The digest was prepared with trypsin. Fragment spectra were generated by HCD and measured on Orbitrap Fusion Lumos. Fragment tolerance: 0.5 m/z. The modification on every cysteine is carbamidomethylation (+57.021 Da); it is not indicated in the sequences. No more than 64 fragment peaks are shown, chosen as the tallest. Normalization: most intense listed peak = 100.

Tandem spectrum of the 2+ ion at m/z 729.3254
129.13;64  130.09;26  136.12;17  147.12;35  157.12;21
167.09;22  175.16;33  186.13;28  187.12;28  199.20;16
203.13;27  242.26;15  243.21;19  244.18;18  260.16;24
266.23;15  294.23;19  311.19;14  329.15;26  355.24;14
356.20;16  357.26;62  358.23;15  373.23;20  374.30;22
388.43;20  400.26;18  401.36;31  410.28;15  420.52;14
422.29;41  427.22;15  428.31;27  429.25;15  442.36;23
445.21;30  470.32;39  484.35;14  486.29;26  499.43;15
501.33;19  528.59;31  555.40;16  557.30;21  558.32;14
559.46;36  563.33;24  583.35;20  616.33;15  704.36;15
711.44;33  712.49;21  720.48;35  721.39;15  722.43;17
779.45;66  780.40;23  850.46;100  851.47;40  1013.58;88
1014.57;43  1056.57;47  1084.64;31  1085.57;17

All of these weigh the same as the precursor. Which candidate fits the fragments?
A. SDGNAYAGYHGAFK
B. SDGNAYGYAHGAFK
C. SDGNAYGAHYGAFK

(A)

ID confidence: 99%
Explained peaks:
y1: 147.12
y2: 294.23
y4: 422.29
y5: 559.46
y6: 722.43
y7: 779.45
y8: 850.46
y9: 1013.58
y10: 1084.64
b2: 203.13
b3: 260.16
b4: 374.30
b5: 445.21
y1-H2O: 129.13
y6-H2O: 704.36
b4-H2O: 356.20
b4-NH3: 357.26
b5-H2O: 427.22
a2: 175.16
precursor-H2O^2: 720.48
immonium Y: 136.12
b4-NH3+i: 358.23
y7+i: 780.40
y8+i: 851.47
y9+i: 1014.57
y10+i: 1085.57